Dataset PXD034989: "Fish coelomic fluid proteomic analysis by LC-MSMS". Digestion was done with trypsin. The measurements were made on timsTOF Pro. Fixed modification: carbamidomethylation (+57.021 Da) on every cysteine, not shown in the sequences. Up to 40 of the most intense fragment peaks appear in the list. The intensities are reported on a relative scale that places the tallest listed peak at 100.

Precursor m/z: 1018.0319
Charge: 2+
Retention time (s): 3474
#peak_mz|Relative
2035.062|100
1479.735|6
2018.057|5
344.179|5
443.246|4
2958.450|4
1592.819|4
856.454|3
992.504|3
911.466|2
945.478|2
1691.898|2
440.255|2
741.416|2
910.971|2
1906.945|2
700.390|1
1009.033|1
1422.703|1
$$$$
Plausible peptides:
- TIEVIGSTELHNAVMHGVK (99%)
Elemental formula: C88H147N25O28S
Share of listed intensity explained: 90%
Bonds covered: 9 of 18
Precursor neutral mass: 2034.049 Da
Order not fixed by the main ion series: T1-I2, T8-L10, H11-N12, A13-M15, H16-K19
Annotated peaks:
344.179 b3
440.255 y4
443.246 b4
700.390 b7
741.416 y7
910.971 y17²⁺
911.466 y17²⁺ 13C
992.504 y9
1009.033 p-H2O²⁺
1422.703 y13
1479.735 y14
1592.819 y15
1691.898 y16
2035.062 p